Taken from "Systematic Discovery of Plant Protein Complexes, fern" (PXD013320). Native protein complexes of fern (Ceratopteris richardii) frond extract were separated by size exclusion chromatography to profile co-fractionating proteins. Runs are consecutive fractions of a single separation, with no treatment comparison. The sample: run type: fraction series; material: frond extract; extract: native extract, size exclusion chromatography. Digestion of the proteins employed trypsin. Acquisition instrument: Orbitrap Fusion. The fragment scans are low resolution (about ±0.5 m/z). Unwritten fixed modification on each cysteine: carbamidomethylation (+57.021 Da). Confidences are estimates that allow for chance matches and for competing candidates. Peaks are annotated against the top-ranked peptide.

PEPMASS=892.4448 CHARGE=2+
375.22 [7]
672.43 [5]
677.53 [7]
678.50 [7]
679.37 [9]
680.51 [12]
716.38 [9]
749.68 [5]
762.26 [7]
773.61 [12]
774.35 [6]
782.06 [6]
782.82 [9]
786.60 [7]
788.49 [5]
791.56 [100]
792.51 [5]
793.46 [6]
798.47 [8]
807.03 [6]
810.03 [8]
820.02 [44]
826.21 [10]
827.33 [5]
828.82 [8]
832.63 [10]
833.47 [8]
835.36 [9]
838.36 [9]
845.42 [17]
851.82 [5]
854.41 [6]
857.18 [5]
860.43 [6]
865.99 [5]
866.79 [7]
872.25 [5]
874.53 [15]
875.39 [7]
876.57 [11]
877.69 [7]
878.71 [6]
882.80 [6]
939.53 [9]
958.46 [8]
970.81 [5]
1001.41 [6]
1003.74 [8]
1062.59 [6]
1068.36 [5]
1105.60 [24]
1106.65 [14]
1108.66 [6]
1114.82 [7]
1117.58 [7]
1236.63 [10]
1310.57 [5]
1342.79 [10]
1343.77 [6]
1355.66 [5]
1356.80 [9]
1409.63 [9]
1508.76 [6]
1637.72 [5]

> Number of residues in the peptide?
The peptide is 16 residues long.

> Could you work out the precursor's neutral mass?
1782.875 Da [(m/z − 1.00728) × 2].

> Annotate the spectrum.
375.22 (y3 +VEK); 716.38 (y7); 845.42 (y8 +E); 958.46 (y9 +I); 1105.60 (y10 +F); 1236.63 (y11 +M); 791.56 (y14++ +PTF); 679.37 (b6); 826.21 (b7 +F); 939.53 (b8 +I); 1068.36 (b9 +E); 1310.57 (b12 +NGA); 1409.63 (b13 +V); 1508.76 (b14 +V); 1637.72 (b15 +E); 798.47 (a7); 1106.65 (y10 isotope)

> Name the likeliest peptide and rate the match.
1. AMPTFMFIENGAVVEK: high

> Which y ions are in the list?
y3, y7, y8, y9, y10, y11 and y14.

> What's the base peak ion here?
The signal at m/z 791.56 corresponds to y14++, namely the last 14 residues (PTFMFIENGAVVEK), charge 2+.

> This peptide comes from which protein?
Thioredoxin domain-containing protein (KP509_02G027000, A0A8T2VBV0), residues 79 to 94.